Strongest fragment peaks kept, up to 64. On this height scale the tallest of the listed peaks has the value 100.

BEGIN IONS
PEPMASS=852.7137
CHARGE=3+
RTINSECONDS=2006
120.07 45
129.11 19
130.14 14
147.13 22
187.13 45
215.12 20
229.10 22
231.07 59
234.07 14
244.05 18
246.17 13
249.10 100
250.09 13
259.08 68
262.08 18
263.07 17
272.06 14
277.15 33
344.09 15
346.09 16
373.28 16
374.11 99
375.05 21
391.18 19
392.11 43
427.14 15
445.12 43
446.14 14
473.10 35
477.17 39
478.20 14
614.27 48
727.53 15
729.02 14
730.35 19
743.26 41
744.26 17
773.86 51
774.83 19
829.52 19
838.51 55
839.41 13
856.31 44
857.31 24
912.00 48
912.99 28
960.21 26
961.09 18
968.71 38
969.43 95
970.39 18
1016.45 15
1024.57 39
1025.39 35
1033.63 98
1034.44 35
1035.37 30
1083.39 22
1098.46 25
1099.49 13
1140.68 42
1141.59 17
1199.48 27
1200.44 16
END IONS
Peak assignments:
y1+ 147.13
y2+ 246.17
y4+ 477.17
y5+ 614.27
y6+ 743.26
y7+ 856.31
y8+ 969.43
y9+ 1098.46
y10+ 1199.48
y12++ 730.35
y13++ 773.86
y14++ 838.51
y15++ 912.00
y16++ 968.71
y17++ 1033.63
y18++ 1083.39
y19++ 1140.68
b2+ 277.15
b3+ 392.11
y1-H2O+ 129.11
y2-NH3+ 229.10
y14-H2O++ 829.52
b2-H2O+ 259.08
b3-H2O+ 374.11
b4-H2O+ 473.10
a2+ 249.10
Imm-F 120.07
b3-H2O+ isotope 375.05
y4+ isotope 478.20
y6+ isotope 744.26
y7+ isotope 857.31
y8+ isotope 970.39
y9+ isotope 1099.49
y10+ isotope 1200.44
Best hit: EFDVENFESMETEILEHC[Carbamidomethyl]AVK 99%
Modifications: carbamidomethylation on C18 | Elemental formula: C110H166N26O40S2 | Theoretical neutral mass: 2555.1196 Da | Precursor error: -0.1 ppm | From protein: Guanine nucleotide-binding protein-like 3 homolog (Ns1, Q8MT06) | Protein positions: 441-461 | Protein's organism: Drosophila melanogaster | Residues the ladder does not order: E1-F2, M10-E11, C18-A19

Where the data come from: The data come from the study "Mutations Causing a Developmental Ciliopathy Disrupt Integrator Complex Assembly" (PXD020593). Organisms in this study: Drosophila melanogaster and Homo sapiens. Recorded for this sample: strain: S2. Digestion was done with trypsin. The mass spectrometer used for acquisition was Orbitrap Fusion. Expect fragment mass errors of up to 0.5 m/z.